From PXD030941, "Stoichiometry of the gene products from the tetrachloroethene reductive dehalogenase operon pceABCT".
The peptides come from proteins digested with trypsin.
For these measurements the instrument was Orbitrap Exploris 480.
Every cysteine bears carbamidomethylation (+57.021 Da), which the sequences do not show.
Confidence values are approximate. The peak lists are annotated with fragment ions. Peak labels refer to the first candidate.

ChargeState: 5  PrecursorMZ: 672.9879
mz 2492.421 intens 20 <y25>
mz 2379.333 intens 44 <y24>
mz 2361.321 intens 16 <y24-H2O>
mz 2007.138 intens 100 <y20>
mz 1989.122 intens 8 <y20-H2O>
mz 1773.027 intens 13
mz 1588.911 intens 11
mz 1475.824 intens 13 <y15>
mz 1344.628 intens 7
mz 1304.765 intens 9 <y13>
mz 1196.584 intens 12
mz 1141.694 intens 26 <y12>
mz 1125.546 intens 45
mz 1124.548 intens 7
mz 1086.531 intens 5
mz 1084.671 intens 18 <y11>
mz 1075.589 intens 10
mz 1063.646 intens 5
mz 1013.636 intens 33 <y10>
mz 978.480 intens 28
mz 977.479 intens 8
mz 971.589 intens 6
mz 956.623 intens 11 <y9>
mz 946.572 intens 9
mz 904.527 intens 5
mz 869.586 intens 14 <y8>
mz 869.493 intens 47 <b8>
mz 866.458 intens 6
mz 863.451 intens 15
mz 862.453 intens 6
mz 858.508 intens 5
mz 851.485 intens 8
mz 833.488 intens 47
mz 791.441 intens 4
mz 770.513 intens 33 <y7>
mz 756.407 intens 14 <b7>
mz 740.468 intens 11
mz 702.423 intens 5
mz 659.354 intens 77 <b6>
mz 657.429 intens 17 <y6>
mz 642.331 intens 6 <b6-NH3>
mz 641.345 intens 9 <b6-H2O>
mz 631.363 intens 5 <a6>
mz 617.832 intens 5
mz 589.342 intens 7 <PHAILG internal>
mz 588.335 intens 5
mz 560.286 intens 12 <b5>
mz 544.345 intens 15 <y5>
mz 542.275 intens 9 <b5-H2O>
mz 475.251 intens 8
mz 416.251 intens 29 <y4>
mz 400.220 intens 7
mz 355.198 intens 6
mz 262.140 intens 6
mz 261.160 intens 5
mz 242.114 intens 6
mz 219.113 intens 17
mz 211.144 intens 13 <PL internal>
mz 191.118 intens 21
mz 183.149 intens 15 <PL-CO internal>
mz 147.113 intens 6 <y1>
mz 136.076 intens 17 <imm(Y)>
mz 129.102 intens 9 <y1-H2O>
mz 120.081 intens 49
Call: KNMVSVPLIGTTIPHAILGNYGAGSVLLKPATK, near certain, 99%
Elemental formula: C153H258N40O42S; Monoisotopic mass: 3359.9003 Da; Precursor mass error: +0.8 ppm; Cleavages seen: 18 of 32; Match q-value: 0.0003